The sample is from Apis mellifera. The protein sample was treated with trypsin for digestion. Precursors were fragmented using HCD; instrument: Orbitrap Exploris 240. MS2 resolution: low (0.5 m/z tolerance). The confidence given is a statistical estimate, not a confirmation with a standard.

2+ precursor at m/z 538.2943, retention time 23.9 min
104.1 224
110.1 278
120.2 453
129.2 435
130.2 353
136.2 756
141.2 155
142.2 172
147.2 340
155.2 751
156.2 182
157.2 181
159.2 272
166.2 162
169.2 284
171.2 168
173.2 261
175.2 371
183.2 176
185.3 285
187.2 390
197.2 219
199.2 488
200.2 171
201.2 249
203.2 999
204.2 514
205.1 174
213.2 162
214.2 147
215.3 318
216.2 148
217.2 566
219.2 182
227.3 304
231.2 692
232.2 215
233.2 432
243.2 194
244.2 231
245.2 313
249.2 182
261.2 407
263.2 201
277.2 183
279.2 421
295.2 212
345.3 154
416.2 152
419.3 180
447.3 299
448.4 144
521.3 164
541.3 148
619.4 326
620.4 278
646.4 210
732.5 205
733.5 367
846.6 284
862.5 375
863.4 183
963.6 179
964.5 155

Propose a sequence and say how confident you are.
VMLLGDSGVGK
Chance of being right: 0.98
Could also be: -

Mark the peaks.
immonium M (104.1) | y1-H2O (129.2) | y1 (147.2) | a2 (203.2) | b2-H2O (213.2) | b2 (231.2) | y5 (447.3) | y7 (619.4) | y8 (732.5)

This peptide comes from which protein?
small monomeric GTPase (LOC408741, A0A7M7GVQ5), residues 91 to 101.

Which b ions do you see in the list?
b2.

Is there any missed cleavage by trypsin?
None were missed.